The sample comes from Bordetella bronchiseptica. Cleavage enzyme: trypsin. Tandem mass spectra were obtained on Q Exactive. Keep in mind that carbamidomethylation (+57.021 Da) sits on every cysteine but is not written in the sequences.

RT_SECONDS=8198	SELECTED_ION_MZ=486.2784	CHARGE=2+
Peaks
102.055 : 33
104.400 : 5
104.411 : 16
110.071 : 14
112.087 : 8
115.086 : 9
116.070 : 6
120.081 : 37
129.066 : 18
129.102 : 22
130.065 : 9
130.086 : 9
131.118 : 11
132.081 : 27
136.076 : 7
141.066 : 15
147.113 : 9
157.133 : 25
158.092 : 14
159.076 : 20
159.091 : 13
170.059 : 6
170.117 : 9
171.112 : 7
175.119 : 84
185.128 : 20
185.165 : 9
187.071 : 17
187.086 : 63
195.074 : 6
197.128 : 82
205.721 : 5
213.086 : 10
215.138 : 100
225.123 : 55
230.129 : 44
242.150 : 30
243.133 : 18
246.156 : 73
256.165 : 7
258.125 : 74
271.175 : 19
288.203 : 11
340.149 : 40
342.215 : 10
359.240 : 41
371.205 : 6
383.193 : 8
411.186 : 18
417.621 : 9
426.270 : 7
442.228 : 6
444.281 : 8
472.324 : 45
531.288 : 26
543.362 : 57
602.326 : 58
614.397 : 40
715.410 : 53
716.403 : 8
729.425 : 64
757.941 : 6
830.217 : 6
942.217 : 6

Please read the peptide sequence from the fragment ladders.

Precursor: m/z 486.2784; charge: 2+; neutral mass: 970.542 Da.

y series, C-terminal residue first, counted from water plus a proton (19.018):
y1 175.119: +156.101 = R
y2 288.203: +113.084 = L/I
y3 359.240: +71.037 = A
y4 472.324: +113.084 = L/I
y5 543.362: +71.038 = A
y6 614.397: +71.035 = A
y7 729.425: +115.028 = D
Taking the last y ion from MH+ leaves 242.12 = possibly E + L/I, or K + N (order not shown)

Partial sequence: [242.12 Da]DAALALR. Read L as L or I.

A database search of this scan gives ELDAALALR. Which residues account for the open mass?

EL weighs 242.127, for the gap of 242.12.
The whole peptide comes to 970.545 Da, against 970.542 measured.

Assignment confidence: 99%
What each peak is: a1 102.055, R-NH3 immonium 112.087, int AL-CO 157.133, y1-NH3 158.092, int DA-CO 159.076, y1 175.119, int AL 185.128, int DA 187.071, a2 215.138, b2-H2O 225.123, b2 243.133, int AAL 256.165, y2-NH3 271.175, y2 288.203, b3-H2O 340.149, y3-NH3 342.215, y3 359.240, b4-H2O 411.186, y4 472.324, y5 543.362, y6 614.397, y7 729.425
Probable co-eluting peptide: AWIAGLDAR, charge 2, m/z 486.77; its peaks: y2 246.156, b2 258.125, b3 371.205, y5 531.288, y6 602.326, y7 715.410